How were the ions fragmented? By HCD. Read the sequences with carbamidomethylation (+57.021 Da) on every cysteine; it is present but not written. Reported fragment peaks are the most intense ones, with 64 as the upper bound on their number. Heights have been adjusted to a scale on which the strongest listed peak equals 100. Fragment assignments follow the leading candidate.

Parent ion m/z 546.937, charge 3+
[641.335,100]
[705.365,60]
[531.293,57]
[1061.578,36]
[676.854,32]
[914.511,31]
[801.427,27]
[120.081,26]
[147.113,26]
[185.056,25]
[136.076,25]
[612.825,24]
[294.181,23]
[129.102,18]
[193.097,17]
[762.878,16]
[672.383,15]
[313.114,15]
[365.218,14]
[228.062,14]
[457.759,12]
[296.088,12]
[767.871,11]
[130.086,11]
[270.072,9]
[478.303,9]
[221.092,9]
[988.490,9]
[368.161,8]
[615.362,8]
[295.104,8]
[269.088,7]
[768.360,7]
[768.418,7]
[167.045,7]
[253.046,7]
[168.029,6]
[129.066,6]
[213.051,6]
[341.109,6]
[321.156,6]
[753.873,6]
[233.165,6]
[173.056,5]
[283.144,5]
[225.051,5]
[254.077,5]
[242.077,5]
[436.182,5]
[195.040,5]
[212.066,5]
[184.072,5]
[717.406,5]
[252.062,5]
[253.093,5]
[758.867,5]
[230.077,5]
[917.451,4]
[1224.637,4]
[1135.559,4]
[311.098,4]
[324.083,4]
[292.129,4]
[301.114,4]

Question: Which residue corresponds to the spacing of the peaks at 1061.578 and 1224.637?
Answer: A residue mass of 163.063, that of tyrosine (Y), matches the observed gap of 163.059.

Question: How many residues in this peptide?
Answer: Residue count: 15.

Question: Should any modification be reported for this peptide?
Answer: Reportable modification: yes; deamidation on N2.

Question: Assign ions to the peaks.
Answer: 672.38 -> y6 | 801.43 -> y7 +E | 914.51 -> y8 +L | 457.76 -> y8^2 | 1061.58 -> y9 +F | 531.29 -> y9^2 | 1224.64 -> y10 +Y | 612.83 -> y10^2 | 641.34 -> y11^2 +G | 676.85 -> y12^2 +A | 705.37 -> y13^2 +G | 762.88 -> y14^2 +N[Deamidated] | 230.08 -> b2 +NN[Deamidated] | 753.87 -> y14-H2O^2 | 212.07 -> b2-H2O | 213.05 -> b2-NH3 | 269.09 -> b3-H2O | 270.07 -> b3-NH3 | 341.11 -> b4-NH3 | 129.07 -> internal GA | 173.06 -> internal N[Deamidated]G | 193.10 -> internal GY-CO | 221.09 -> internal GY | 292.13 -> internal AGY | 301.11 -> internal N[Deamidated]GAG | 368.16 -> internal GYF | 120.08 -> immonium F | 136.08 -> immonium Y

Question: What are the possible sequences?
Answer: NN[Deamidated]GAGYFLEHLAFKG - confident

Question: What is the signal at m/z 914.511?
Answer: mz=914.511; ion=y8; description=the last 8 residues (LEHLAFKG), charge 1+

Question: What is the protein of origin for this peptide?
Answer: Cytochrome b-c1 complex subunit 1, mitochondrial (UQCRC1, P31930), residues 86 to 100.

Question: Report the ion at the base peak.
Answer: m/z: 641.335 | Ion: y11^2 | Description: the last 11 residues (GYFLEHLAFKG), charge 2+